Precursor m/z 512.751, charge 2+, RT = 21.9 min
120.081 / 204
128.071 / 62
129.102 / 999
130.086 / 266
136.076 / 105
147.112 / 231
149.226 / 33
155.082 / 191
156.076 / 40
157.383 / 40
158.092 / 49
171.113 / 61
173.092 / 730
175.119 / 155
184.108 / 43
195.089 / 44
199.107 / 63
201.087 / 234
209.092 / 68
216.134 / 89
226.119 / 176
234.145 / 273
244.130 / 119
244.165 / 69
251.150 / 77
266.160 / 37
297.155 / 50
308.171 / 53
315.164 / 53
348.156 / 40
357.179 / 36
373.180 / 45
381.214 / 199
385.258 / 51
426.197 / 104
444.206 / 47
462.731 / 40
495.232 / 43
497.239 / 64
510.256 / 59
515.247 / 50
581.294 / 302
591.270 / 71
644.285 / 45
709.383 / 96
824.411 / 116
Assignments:
| m/z | ion |
|---|---|
| 120.081 | immonium F |
| 129.102 | y1-18 |
| 130.086 | y1-17 |
| 147.112 | y1 |
| 173.092 | a2 |
| 201.087 | b2 |
| 216.134 | y2-18 |
| 234.145 | y2 |
| 244.130 | internal DK |
| 315.164 | internal DKA |
| 348.156 | internal AEF |
| 381.214 | y3 |
| 426.197 | b4-18 |
| 444.206 | b4 |
| 497.239 | b5-18 |
| 510.256 | y4 |
| 515.247 | b5 |
| 581.294 | y5 |
| 644.285 | b6 |
| 709.383 | y6 |
| 824.411 | y7 |
Hits:
- AEDKAEFSK 99%
Calculated monoisotopic mass: 1023.4873 Da
Backbone bonds with an ion: 7 of 8
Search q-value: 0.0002
Observed mass: 1023.487 Da
Order taken from the database: A1-E2

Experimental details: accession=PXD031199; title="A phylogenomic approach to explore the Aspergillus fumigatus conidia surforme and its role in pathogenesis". Recorded for this sample: material: conidial surface peptides (trypsin shaving); medium: potato dextrose agar. Protease used: trypsin. MS used: Q Exactive HF.